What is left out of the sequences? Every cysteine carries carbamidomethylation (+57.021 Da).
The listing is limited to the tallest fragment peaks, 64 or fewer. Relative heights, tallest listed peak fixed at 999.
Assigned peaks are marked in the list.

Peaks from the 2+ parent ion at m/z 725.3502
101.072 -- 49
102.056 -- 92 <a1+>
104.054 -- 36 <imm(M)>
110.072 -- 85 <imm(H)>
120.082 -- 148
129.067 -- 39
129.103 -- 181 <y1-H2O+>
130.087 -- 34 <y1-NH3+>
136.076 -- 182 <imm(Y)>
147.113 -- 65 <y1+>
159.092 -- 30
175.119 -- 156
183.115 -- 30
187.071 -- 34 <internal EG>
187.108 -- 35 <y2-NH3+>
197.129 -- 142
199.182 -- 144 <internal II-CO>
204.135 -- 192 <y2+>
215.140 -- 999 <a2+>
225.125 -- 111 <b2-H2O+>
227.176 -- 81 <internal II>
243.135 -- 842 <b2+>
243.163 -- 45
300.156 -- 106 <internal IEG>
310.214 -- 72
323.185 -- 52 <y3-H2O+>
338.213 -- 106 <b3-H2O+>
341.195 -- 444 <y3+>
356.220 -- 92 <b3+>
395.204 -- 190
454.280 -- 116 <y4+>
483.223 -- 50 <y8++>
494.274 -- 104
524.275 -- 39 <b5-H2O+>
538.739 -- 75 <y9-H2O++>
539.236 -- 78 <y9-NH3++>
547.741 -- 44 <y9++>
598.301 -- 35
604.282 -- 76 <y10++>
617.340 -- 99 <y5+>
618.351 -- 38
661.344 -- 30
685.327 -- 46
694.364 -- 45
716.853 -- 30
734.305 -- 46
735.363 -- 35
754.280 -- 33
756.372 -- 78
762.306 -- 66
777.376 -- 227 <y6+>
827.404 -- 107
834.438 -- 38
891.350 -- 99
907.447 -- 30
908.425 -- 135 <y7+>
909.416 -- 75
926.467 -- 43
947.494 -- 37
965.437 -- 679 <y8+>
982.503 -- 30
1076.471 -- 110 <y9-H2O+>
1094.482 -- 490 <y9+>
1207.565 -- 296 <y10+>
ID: EIIEGMCYLHGK [99%]
Elemental formula: C63H100N16O19S2
Calculated monoisotopic mass: 1448.6792 Da
Mass error: +4.6 ppm
Intensity explained: 77%
Termini: one end was not made by the enzyme

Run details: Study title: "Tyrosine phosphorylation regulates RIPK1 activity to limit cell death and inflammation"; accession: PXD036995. Taxonomy: Homo sapiens. Recorded for this sample: strain: HEK293T; material: cells; genotype: overexpression of Flag-tagged human RIPK1; treatment: anti-Flag pull-down of Flag-RIPK1; extract: anti-Flag immunoprecipitate, in-gel tryptic digest. Protein cleavage by trypsin. Peptides were fragmented with HCD and the spectra were recorded on Orbitrap Fusion.